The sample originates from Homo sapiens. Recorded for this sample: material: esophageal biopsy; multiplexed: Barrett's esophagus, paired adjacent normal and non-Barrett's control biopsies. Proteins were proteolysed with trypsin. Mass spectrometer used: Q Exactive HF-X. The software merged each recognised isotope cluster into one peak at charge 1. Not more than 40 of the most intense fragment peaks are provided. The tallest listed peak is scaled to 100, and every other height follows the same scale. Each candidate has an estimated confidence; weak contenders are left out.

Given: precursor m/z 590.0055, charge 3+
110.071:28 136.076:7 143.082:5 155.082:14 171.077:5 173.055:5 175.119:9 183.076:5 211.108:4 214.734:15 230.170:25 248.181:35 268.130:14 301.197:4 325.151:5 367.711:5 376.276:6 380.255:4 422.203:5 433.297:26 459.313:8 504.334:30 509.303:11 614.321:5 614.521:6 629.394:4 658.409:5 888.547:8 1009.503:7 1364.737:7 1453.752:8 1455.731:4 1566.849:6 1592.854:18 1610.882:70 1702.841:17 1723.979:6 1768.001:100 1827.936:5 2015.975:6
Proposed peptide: TK[TMT6plex]YEEEINK[TMT6plex]R 0.90
Modifications: a TMT 6/10/11-plex tag on K2 and a TMT 6/10/11-plex tag on K9
Calculated monoisotopic mass: 1766.9932 Da
Mass error: +0.8 ppm
Matched intensity: 33%
Bonds covered: 5 of 9
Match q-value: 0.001
Species: Homo sapiens
Observed mass: 1766.995 Da
Order not fixed by the main ion series: T1-K2, Y3-E4, I7-K9
Fragment annotation: y1 = 175.119; y4^2 = 380.255; y5 = 888.547; y6^2 = 509.303; b2 = 459.313; b6 = 1009.503; y3-17 = 629.394; p = 1768.001; imm. Y = 136.076; cleaved tag = 230.170